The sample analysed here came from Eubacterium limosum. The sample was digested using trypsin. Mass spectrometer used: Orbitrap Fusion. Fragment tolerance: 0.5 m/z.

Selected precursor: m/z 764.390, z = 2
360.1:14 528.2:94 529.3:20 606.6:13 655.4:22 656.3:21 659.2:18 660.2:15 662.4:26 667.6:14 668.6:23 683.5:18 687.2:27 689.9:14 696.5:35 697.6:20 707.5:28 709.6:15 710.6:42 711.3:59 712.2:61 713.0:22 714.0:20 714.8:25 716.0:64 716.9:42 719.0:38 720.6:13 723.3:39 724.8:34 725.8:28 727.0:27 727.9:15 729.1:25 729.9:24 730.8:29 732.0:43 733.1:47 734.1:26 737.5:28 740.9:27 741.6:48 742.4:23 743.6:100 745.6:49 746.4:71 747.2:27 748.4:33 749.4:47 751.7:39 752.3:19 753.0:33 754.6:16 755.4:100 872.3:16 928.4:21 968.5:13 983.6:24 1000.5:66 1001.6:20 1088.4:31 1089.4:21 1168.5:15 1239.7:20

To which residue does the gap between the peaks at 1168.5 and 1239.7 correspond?
Taking the difference yields 71.2, in agreement with alanine (A), residue mass 71.0.

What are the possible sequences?
1. VGIVAC[+57.0215]SNAQPAANR [99%]

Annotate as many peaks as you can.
{"y3": 360.1, "y5": 528.2, "y5 M+1": 529.3, "b7": 687.2, "y14++": 714.8, "precursor-H2O++": 755.4, "b9": 872.3, "y9": 928.4, "b10": 1000.5, "b10 M+1": 1001.6, "y10": 1088.4, "y10 M+1": 1089.4, "b12": 1168.5, "b13": 1239.7}

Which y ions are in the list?
y3, y5, y9, y10 and y14.